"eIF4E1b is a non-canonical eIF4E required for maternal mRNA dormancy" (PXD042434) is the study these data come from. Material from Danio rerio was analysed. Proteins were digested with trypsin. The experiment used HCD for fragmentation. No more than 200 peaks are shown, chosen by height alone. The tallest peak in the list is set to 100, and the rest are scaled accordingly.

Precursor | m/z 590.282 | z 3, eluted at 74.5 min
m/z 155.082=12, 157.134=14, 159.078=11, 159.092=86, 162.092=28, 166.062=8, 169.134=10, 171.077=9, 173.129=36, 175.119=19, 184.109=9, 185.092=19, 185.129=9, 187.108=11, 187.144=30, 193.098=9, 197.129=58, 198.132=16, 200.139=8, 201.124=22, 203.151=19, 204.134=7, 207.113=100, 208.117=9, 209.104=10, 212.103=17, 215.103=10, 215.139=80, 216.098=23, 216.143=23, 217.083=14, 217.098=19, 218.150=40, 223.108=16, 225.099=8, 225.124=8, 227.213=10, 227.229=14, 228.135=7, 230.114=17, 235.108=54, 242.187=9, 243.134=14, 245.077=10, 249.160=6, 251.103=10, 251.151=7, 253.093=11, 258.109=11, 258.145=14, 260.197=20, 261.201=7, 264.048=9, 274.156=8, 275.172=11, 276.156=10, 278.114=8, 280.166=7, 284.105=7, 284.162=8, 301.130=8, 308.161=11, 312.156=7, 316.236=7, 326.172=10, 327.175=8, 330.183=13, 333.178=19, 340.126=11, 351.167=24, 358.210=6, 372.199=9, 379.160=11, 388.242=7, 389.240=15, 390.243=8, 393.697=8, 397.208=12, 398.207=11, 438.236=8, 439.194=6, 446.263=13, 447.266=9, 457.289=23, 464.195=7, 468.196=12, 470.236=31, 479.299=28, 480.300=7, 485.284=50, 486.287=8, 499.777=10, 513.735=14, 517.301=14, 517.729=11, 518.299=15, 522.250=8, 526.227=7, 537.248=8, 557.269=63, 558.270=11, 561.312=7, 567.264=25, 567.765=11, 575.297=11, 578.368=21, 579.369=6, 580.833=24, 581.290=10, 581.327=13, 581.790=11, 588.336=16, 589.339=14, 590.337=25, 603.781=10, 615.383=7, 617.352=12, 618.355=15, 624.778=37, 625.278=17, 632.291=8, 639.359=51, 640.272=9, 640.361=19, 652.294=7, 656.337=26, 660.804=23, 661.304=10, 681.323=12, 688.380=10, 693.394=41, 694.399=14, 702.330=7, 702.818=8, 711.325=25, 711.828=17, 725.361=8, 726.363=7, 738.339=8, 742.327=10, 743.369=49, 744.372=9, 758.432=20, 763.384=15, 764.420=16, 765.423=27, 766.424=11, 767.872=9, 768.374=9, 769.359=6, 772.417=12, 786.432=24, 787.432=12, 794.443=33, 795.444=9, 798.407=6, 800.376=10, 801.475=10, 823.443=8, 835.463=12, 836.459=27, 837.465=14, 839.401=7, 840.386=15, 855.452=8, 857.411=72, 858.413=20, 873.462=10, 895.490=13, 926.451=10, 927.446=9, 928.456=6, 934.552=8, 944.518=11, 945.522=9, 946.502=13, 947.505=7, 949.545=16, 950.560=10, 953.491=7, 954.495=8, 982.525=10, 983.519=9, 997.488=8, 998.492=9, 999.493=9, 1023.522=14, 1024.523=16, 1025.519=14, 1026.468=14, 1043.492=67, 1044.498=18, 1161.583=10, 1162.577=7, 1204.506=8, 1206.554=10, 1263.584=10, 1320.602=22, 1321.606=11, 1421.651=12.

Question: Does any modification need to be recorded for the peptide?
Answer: No, nothing to report.

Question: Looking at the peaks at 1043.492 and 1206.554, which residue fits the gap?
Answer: The gap is 163.062, which matches tyrosine (Y), residue mass 163.063.

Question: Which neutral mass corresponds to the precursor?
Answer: Taking the proton mass 1.00728 off the m/z and then multiplying by 3 gives 1767.824 Da.

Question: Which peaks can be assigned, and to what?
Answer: 218.150 y2 +AK, 333.178 y3 +D, 470.236 y4 +H, 557.269 y5 +S, 656.337 y6 +V, 743.369 y7 +S, 857.411 y8 +N, 1043.492 y9 +W, 522.250 y9++, 1206.554 y10 +Y, 603.781 y10++, 1263.584 y11 +G, 632.291 y11++, 1320.602 y12 +G, 660.804 y12++, 1421.651 y13 +T, 711.325 y13++, 767.872 y14++ +L, 235.108 b2 +FS, 1026.468 b9, 200.139 y2-H2O, 201.124 y2-NH3, 725.361 y7-H2O, 839.401 y8-H2O, 840.386 y8-NH3, 513.735 y9-NH3++, 652.294 y12-NH3++, 702.818 y13-NH3++, 217.098 b2-H2O, 330.183 b3-H2O, 207.113 a2, 216.098 TGG internal, 278.114 GGY internal, 340.126 SHD internal, 379.160 TGGY internal, 439.194 VSHD internal, 464.195 YWN internal, 159.092 Imm-W, 208.117 a2 isotope, 558.270 y5 isotope, 661.304 y12++ isotope, 711.828 y13++ isotope, 726.363 y7-H2O isotope, 744.372 y7 isotope, 768.374 y14++ isotope, 858.413 y8 isotope, 1044.498 y9 isotope, 1321.606 y12 isotope

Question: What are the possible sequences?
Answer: FSLTGGYWNSVSHDAK
ID confidence: 99%

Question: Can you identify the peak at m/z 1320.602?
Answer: You are looking at y12 at m/z 1320.602, which corresponds to the last 12 residues (GGYWNSVSHDAK), charge 1+.